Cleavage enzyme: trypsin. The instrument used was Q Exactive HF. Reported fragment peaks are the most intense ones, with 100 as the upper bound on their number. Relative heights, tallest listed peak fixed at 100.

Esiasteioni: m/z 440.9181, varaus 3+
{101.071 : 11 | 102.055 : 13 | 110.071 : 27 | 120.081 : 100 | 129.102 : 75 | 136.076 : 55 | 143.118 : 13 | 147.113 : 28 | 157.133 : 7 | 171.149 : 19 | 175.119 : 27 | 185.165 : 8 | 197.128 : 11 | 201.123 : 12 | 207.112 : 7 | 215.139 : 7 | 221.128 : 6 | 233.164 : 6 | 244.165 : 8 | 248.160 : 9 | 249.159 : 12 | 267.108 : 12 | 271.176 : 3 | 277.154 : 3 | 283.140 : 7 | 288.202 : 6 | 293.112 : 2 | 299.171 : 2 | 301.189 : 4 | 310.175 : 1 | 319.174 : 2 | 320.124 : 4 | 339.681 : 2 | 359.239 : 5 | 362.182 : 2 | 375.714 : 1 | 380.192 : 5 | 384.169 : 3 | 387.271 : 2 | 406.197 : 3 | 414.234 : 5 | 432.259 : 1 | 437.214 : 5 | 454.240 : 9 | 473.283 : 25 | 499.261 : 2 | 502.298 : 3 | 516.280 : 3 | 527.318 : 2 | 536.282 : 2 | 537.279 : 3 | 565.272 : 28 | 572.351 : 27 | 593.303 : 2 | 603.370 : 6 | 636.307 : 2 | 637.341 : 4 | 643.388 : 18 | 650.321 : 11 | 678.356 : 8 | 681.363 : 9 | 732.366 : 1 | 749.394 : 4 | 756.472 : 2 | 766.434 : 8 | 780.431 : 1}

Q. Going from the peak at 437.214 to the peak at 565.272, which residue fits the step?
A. They sit 128.058 apart, and that matches glutamine (Q) (residue mass 128.059).

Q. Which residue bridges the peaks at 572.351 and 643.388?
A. The gap is 71.037, which matches alanine (A), residue mass 71.037.

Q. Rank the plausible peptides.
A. HEIGQIAVNALR (secure, 99%)

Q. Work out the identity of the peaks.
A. immonium Q = 101.071; immonium E = 102.055; immonium H = 110.071; y1 = 175.119; b2 = 267.108; y2-NH3 = 271.176; b5++ = 283.140; y2 = 288.202; internal IGQ = 299.171; b6++ = 339.681; y3 = 359.239; b3-H2O = 362.182; b3 = 380.192; b4 = 437.214; y4 = 473.283; a5 = 537.279; b5 = 565.272; y5 = 572.351; y6 = 643.388; b6 = 678.356; b7-NH3 = 732.366; b7 = 749.394; y7 = 756.472

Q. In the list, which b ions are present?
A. b2, b3, b4, b5, b6 and b7.

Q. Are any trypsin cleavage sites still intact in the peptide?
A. None were missed.